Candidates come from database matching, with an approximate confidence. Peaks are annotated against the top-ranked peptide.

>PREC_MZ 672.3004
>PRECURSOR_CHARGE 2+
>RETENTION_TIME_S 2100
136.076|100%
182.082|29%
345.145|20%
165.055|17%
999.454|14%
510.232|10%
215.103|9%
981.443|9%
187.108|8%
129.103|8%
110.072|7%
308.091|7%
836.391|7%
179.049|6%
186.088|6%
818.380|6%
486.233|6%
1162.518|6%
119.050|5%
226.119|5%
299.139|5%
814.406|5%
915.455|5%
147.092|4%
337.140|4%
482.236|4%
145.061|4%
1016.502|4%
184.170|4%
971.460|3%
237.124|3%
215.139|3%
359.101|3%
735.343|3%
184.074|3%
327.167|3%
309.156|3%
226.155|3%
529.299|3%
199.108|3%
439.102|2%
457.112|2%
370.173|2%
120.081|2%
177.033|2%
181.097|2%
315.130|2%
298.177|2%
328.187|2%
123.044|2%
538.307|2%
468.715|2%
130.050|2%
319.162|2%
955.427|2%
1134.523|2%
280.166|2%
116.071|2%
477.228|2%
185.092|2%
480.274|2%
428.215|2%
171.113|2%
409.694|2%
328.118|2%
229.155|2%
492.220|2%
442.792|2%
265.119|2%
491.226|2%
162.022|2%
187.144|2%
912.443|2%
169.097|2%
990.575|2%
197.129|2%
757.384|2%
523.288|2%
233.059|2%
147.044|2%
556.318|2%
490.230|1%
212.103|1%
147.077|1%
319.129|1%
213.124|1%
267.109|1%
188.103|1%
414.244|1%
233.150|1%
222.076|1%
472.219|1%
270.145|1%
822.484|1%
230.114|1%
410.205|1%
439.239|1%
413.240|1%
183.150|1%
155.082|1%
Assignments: 110.072 = Imm-H, 136.076 = Imm-Y, 145.061 = b2, 169.097 = SV-H2O internal, 182.082 = y1, 187.108 = SV internal, 212.103 = QT-H2O internal, 226.119 = b3-H2O, 230.114 = QT internal, 237.124 = TY-CO internal, 265.119 = TY internal, 267.109 = EH internal, 309.156 = PQT-H2O internal, 327.167 = PQT internal, 345.145 = y2, 409.694 = b8-H2O++, 482.236 = a5, 490.230 = PQTY internal, 491.226 = b9-H2O++, 492.220 = b5-H2O, 510.232 = b5, 735.343 = b7, 818.380 = b8-H2O, 836.391 = b8, 971.460 = a9, 981.443 = b9-H2O, 999.454 = b9, 1134.523 = a10, 1162.518 = b10
First choice: GSVEHPQTYYY, 99%
PTMs: none; Chemical formula: C62H82N14O20; Calculated mass: 1342.5830 Da; Explained intensity: 56%; Bonds covered: 6 of 10; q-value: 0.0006; Protein match: Serotransferrin (Tf, Q921I1); Protein positions: 105-115; Species: Mus musculus; Neutral mass: 1342.586 Da; Residues the ladder does not order: G1-S2, V3-H5, P6-Q7

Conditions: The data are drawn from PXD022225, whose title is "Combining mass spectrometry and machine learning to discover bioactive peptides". Material from Mus musculus was analysed. The spectra come from peptides that were not subjected to protease digestion. How were the ions fragmented? By HCD.